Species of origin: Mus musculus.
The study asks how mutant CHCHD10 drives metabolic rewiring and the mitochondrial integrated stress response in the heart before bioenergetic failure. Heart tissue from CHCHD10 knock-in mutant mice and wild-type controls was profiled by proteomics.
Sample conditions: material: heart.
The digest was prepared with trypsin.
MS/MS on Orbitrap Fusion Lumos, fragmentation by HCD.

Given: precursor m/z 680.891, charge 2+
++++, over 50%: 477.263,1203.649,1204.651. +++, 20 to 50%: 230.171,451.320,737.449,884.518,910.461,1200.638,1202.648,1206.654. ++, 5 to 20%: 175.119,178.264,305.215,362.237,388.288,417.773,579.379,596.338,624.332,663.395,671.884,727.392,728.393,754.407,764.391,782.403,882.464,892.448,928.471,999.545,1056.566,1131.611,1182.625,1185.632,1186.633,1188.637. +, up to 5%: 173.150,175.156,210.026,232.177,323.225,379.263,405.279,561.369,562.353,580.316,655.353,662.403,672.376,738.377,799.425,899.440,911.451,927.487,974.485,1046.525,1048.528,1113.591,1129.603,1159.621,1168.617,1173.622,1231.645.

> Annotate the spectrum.
y1 +K[TMTpro] = 451.320, y2 +Q = 579.379, y4 +GT = 737.449, y5 +F = 884.518, y6 +D = 999.545, b1 +[TMTpro]-G = 362.237, b2 +D = 477.263, b3 +F = 624.332, b5 +GT = 782.403, b6 +Q = 910.461, y2-H2O = 561.369, y2-NH3 = 562.353, y3-NH3 = 663.395, b5-H2O = 764.391, b6-H2O = 892.448, a3 = 596.338, a5 = 754.407, a6 = 882.464, precursor-H2O(2+) = 671.884, precursor-NH3(2+) = 672.376, intact tag = 305.215

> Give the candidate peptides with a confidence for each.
{"[TMTpro]-GDFGTQK[TMTpro]": "99%"}